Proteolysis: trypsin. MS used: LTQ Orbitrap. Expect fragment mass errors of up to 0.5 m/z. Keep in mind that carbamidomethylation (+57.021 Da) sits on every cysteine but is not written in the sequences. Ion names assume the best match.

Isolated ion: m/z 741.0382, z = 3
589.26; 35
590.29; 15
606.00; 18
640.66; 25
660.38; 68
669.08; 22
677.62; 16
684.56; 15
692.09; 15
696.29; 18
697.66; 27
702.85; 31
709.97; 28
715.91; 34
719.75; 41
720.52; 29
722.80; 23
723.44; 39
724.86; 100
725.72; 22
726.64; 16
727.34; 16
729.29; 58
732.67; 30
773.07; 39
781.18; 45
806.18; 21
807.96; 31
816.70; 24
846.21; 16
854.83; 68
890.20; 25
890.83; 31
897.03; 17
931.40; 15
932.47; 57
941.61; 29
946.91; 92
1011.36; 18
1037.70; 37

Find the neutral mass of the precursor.
Multiplying (m/z − 1.00728) by 3 gives a neutral mass of 2220.093 Da.

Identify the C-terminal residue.
The residue is lysine (K).

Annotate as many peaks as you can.
  724.86 b15 2+
  946.91 y18 2+
  660.38 y6
  854.83 y16 2+
  932.47 b19 2+
  589.26 y5
  890.83 y17 2+
  941.61 y9
  897.03 b18 2+
  727.34 b8
  590.29 y5 M+1

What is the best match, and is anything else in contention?
  GATVLAVDEEGHTPALACAPNK (99%)

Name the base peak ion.
Peak at m/z 724.86, assigned b15 2+: the first 15 residues (GATVLAVDEEGHTPA), charge 2+.

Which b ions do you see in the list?
b8, b15, b18 and b19.

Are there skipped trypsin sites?
Zero.

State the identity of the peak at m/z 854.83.
At m/z 854.83: y16 2+, corresponding to the last 16 residues (VDEEGHTPALACAPNK), charge 2+.